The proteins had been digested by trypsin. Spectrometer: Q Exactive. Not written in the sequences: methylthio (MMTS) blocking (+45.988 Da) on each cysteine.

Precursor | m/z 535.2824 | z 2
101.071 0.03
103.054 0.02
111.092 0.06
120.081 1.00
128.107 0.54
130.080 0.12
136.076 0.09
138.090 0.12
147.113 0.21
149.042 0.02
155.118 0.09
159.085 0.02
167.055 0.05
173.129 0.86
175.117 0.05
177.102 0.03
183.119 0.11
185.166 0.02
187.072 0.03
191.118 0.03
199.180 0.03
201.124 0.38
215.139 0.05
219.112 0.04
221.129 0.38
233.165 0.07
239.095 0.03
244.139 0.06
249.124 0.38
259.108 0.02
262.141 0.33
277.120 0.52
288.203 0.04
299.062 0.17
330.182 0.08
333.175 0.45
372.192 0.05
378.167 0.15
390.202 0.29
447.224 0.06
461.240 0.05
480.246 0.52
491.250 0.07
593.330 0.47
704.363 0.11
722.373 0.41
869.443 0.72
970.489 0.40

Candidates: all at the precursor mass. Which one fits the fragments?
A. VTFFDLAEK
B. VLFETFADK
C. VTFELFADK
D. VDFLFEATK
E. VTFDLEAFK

(C)

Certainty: 99%
Fragment ions: 147.113 y1 | 262.141 y2 | 333.175 y3 | 480.246 y4 | 593.330 y5 | 722.373 y6 | 869.443 y7 | 970.489 y8 | 201.124 b2 | 704.363 y6-H2O | 330.182 b3-H2O | 173.129 a2 | 187.072 internal AD | 191.118 internal FA-CO | 219.112 internal FA | 221.129 internal TF-CO | 249.124 internal TF | 259.108 internal FE-H2O | 277.120 internal FE | 372.192 internal FEL-H2O | 378.167 internal TFE | 390.202 internal FEL | 447.224 internal LFAD | 461.240 internal ELFA | 491.250 internal TFEL | 120.081 imm. F